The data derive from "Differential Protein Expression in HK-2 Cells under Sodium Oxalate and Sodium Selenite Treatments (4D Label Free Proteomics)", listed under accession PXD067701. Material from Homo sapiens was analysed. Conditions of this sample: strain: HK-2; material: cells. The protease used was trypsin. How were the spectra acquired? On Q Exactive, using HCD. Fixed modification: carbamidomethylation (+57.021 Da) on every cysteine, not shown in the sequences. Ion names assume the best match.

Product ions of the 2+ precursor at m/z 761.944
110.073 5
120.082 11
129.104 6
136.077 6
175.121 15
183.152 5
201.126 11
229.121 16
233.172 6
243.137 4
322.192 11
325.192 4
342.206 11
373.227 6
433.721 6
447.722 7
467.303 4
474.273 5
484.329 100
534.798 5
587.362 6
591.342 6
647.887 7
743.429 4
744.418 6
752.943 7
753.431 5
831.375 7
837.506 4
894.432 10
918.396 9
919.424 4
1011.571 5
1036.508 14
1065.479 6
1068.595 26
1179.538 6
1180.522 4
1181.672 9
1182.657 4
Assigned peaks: 175.121 is y1, 373.227 is y3, 474.273 is y4, 587.362 is y5, 837.506 is y7, 1011.571 is y9, 1068.595 is y10, 534.798 is y10++, 1181.672 is y11, 591.342 is y11++, 647.887 is y12++, 229.121 is b2, 342.206 is b3, 201.126 is a2, 752.943 is precursor-H2O++, 753.431 is precursor-NH3++, 110.073 is imm H
Best candidate: EVLIGSSHILTPTR
Match confidence: 0.99
Competing matches: none
Mods: none
Formula: C67H115N19O21
Calculated mass: 1521.8515 Da
Bond coverage: 9 of 13
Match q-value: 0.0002
Protein match: Syntaxin-binding protein 2 (STXBP2, Q15833)
Observed mass: 1521.873 Da
Residues whose order the peaks leave open: E1-V2, H8-I9, P12-T13